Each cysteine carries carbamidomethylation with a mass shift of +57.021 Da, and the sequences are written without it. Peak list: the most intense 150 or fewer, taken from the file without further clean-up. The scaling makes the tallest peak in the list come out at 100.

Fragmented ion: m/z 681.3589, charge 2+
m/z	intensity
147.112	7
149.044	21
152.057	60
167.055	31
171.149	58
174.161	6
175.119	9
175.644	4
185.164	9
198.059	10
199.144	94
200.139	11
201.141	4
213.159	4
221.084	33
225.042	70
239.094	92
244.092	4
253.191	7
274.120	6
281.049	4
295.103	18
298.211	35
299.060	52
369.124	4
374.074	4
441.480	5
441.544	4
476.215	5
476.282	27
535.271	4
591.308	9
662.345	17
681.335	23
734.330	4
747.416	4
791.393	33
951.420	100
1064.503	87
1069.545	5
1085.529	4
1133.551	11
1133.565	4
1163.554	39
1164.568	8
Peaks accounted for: 171.15 a2; 175.12 y1; 185.16 int. VL-CO; 199.14 b2; 213.16 int. VL; 274.12 int. LC; 298.21 b3; 476.22 y8++; 476.28 y4; 591.31 y5; 662.35 y6; 791.39 y7; 951.42 y8; 1064.50 y9
What it could be:
#1 VVVLCEADSLTR | firm, 99%
Modified residues: only the fixed ones
Elemental formula: C57H100N16O20S
Explained intensity: 47%
Cleavages seen: 8 of 11
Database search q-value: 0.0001
Protein's organism: Caenorhabditis elegans
Order not shown by the fragments: S9-T11

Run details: The sample derives from Caenorhabditis elegans. Sample details: material: whole worm lysate, RNA bait pulldown; time: gravid adult; medium: NGM plates with E. coli HB101. Proteolysis: trypsin. The instrument in this experiment was Q Exactive. Fragment peaks have been charge-reduced to 1+ wherever their charge could be determined.